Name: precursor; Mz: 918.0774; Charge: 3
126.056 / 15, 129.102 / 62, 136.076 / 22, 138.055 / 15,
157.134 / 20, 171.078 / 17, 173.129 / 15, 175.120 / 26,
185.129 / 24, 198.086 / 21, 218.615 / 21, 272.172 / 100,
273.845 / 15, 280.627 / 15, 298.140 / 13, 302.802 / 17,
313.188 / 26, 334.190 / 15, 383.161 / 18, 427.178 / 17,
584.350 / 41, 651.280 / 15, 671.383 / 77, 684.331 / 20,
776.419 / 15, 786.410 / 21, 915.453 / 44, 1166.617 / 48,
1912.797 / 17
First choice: LAQSTTYDDAEDGDNQIEDSPSKPR (90%)
Mods: none | Elemental formula: C112H174N32O49 | Calculated monoisotopic mass: 2751.2107 Da | Precursor mass error: -0.1 ppm | Matched intensity: 53% | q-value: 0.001
Fragment assignments: {"y2": 272.172, "y6": 671.383, "y8": 915.453, "y5": 584.350, "y1": 175.120, "b3": 313.188, "b2": 185.129, "imm(Y)": 136.076, "y7": 786.410, "y12-H2O^2+": 684.331, "a2": 157.134}

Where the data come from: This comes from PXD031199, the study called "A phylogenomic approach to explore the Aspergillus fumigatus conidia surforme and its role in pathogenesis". Conditions of this sample: material: conidial surface peptides (trypsin shaving); medium: potato dextrose agar. Proteolysis was carried out with trypsin. The data come from Q Exactive HF.